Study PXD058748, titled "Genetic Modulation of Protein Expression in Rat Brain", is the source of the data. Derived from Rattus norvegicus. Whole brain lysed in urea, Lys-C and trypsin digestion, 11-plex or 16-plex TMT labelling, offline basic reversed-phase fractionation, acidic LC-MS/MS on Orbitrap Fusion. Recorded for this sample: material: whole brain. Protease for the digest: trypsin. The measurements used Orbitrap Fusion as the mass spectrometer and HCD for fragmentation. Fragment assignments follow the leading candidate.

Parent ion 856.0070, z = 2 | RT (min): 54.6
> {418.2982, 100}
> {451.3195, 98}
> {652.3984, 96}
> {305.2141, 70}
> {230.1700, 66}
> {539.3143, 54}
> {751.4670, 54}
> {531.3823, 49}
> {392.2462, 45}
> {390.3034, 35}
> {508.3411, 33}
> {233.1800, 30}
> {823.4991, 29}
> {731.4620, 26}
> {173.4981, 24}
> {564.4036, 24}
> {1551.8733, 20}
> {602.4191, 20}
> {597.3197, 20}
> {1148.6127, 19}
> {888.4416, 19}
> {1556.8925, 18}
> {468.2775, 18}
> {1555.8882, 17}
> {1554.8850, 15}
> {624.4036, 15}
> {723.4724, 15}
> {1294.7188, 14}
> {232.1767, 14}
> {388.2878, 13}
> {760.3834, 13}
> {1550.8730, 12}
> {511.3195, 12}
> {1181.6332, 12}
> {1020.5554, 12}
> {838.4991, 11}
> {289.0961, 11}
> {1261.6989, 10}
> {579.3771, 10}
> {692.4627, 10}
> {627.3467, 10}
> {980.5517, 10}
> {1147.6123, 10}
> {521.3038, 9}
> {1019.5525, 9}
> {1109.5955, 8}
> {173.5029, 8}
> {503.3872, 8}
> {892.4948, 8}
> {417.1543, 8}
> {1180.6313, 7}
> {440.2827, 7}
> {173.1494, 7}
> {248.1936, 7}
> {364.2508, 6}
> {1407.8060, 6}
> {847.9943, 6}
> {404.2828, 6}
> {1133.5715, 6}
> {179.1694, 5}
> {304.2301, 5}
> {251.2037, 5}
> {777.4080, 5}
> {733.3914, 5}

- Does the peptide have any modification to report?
  Yes, the peptide has a TMTpro tag on the N-terminus, carbamidomethylation on C5 and a TMTpro tag on K9.

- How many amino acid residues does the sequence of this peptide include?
  It has 9 residues.

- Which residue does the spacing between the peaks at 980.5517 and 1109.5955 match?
  Observed difference: 129.0438. Matching residue: glutamate (E). Residue mass: 129.0426.

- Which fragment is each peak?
  - cleaved tag, 305.2141
- a1+, 390.3034
- int. C[Carbamidomethyl]QQ, 417.1543
- b1+, 418.2982
- y1+, 451.3195
- a2+, 503.3872
- b2+, 531.3823
- y2+, 564.4036
- b3+, 602.4191
- y3+, 692.4627
- b4+, 731.4620
- y5+, 980.5517
- b6+, 1019.5525
- y6+, 1109.5955
- b7+, 1147.6123
- y7+, 1180.6313

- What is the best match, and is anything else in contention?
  {"[TMTpro]-LIAEC[Carbamidomethyl]QQLK[TMTpro]": "99%"}
Apparently also in the isolation window: [TMTpro]-YEYQPFAGK[TMTpro] (2+, m/z 855.97): y2+ 508.3411, y3+ 579.3771, b2+ 597.3197, b3+ 760.3834, y5+ 823.4991, b4+ 888.4416